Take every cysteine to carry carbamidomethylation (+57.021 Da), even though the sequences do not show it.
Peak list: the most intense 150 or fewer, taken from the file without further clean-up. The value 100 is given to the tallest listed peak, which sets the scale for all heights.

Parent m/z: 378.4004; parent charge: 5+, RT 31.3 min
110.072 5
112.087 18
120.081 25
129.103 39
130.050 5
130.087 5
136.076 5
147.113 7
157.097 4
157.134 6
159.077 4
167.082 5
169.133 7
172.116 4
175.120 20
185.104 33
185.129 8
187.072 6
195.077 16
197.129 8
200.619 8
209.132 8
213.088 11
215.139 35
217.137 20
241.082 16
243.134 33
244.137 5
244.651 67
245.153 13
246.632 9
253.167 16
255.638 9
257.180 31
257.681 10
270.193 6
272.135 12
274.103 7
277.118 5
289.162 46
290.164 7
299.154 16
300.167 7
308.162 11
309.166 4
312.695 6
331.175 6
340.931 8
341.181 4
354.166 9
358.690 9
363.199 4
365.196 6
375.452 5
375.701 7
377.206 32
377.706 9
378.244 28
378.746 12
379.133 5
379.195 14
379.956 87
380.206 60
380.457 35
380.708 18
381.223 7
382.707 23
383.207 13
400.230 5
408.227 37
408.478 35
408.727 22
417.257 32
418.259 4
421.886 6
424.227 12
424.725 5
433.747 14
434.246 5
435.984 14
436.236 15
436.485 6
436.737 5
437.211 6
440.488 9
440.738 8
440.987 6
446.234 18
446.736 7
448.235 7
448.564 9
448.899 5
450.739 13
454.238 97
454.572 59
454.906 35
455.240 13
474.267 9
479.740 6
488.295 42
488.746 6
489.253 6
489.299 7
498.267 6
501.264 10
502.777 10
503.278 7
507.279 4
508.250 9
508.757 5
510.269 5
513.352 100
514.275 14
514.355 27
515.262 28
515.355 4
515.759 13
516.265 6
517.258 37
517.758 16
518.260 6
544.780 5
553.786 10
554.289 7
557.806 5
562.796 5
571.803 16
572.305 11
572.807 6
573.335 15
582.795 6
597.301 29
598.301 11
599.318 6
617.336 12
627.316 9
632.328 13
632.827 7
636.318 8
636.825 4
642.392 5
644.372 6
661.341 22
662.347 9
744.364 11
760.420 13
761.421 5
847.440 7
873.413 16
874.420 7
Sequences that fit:
1) EELRPVREDFEAKNR [0.99]
PTMs: none; Chemical formula: C80H130N26O27; Precursor error: +3.0 ppm; Share of listed intensity explained: 33%; Bonds covered: 9 of 14; Source protein: Bridging integrator 3 (BIN3, Q9NQY0); Measured neutral mass: 1886.966 Da; Order not shown by the fragments: E1-R4, R7-D9
Peak identities: {"112.087": "imm(R-NH3)", "120.081": "imm(F)", "175.120": "y1", "200.619": "y3-NH3++", "209.132": "y3++", "241.082": "b2-H2O", "244.651": "y4++", "245.153": "y4++ isotope", "255.638": "b4-H2O++", "272.135": "y2-NH3", "289.162": "y2", "290.164": "y2 isotope", "300.167": "y5-H2O++", "354.166": "b3-H2O", "382.707": "y6++", "383.207": "y6++ isotope", "400.230": "y3-NH3", "417.257": "y3", "418.259": "y3 isotope", "421.886": "y10+++", "454.238": "y11+++", "454.572": "y11+++ isotope", "454.906": "y11+++ 2nd isotope", "455.240": "y11+++ 3rd isotope", "488.295": "y4", "489.299": "y4 isotope", "510.269": "b4-H2O", "553.786": "b9-H2O++", "554.289": "b9-H2O++ isotope", "582.795": "y9++", "597.301": "PVRED internal", "598.301": "PVRED internal isotope", "617.336": "y5", "627.316": "b10-H2O++", "632.328": "y10++", "632.827": "y10++ isotope", "636.318": "b10++", "636.825": "b10++ isotope", "744.364": "PVREDF internal"}

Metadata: Taxon: Homo sapiens. Protein cleavage by trypsin. Spectra were acquired by HCD fragmentation.